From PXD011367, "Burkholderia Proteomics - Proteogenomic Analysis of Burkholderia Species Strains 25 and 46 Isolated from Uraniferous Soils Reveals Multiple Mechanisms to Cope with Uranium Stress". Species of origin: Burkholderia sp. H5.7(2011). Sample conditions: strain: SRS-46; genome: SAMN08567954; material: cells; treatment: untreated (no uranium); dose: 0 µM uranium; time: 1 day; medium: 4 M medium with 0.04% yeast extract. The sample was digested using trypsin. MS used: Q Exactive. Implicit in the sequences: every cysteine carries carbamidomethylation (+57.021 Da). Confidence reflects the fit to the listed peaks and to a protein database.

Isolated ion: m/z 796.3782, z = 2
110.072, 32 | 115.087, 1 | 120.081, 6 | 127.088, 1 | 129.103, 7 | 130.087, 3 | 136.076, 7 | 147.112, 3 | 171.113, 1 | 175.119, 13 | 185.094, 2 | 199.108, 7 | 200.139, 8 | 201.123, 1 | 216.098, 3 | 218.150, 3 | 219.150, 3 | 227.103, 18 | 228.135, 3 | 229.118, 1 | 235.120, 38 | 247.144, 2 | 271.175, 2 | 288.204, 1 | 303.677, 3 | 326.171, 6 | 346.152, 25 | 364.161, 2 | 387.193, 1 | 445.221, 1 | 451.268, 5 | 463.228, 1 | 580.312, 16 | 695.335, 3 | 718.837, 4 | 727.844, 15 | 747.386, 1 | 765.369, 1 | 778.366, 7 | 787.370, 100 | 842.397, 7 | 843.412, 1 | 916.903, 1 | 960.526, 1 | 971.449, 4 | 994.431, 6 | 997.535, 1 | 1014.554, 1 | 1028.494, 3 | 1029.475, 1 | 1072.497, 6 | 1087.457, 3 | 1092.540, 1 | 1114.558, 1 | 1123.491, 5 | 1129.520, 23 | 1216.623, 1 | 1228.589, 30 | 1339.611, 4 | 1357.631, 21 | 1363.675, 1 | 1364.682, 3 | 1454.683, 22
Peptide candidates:
1. HPEVGTEFDEYLR (prob. 0.99)
Calculated monoisotopic mass: 1590.7314 Da
Precursor error: +6.5 ppm
Intensity explained: 83%
Bonds covered: 11 of 12
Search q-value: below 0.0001
Residues the ladder does not order: E7-F8
Matched peaks: {"y1 +R": 175.119, "y2 +L": 288.204, "y3 +Y": 451.268, "y4 +E": 580.312, "y5 +D": 695.335, "y7 +EF": 971.449, "y8 +T": 1072.497, "y9 +G": 1129.520, "y10 +V": 1228.589, "y11 +E": 1357.631, "y12 +P": 1454.683, "y12²⁺": 727.844, "b2 +HP": 235.120, "b3 +E": 364.161, "b4 +V": 463.228, "y2-NH3": 271.175, "y11-H2O": 1339.611, "y12-H2O²⁺": 718.837, "b3-H2O": 346.152, "b4-H2O": 445.221, "b9-H2O": 994.431, "precursor-H2O²⁺": 787.370, "internal-PE-CO": 199.108, "internal-EV-CO": 201.123, "internal-PE": 227.103, "internal-EV": 229.118, "internal-PEV": 326.171, "immonium H": 110.072, "immonium F": 120.081, "immonium Y": 136.076}